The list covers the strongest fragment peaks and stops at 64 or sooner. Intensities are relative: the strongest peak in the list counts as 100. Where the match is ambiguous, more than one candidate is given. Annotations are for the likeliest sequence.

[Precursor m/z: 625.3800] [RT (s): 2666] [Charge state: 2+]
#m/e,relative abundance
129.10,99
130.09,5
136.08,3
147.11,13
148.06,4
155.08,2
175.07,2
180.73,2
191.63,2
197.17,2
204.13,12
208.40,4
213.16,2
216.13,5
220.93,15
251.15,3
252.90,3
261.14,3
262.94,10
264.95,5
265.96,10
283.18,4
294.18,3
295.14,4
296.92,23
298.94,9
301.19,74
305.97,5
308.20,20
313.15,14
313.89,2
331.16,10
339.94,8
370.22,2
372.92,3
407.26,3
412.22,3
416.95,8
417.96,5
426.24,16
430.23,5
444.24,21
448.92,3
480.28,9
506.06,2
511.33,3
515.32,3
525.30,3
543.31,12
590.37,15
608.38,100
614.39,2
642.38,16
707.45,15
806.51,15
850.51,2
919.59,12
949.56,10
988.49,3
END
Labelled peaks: 147.11 y1; 204.13 y2; 301.19 y3; 511.33 y5; 608.38 y6; 707.45 y7; 806.51 y8; 919.59 y9; 331.16 b3; 444.24 b4; 543.31 b5; 642.38 b6; 370.22 b7(2+); 949.56 b9; 129.10 y1-H2O; 130.09 y1-NH3; 283.18 y3-H2O; 313.15 b3-H2O; 426.24 b4-H2O; 525.30 b5-H2O; 175.07 a2; 515.32 a5; 614.39 a6; 155.08 internal PG; 213.16 internal IV; 216.13 internal SK; 294.18 internal VPP; 308.20 internal PPL; 407.26 internal VPPL
Leading candidate: DSKIVVPPLPGK, near certain
Formula: C58H100N14O16
Calculated mass: 1248.7442 Da
Error: +1.0 ppm
Cleavages seen: 8 of 11
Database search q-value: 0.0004
Source protein: Sorting nexin-12 (SNX12, Q9UMY4)
Residues: 85-96
Taxon: Homo sapiens
Precursor neutral mass: 1248.745 Da
Order taken from the database: D1-K3, P8-L9

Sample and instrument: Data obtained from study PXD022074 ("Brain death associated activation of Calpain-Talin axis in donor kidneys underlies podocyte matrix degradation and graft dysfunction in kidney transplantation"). Organism: Homo sapiens. Sample conditions: run type: fraction series; material: kidney cortex biopsy, pooled; fraction: gel slice 21. Peptides were generated by digestion with trypsin. The peptides were measured on Q Exactive HF.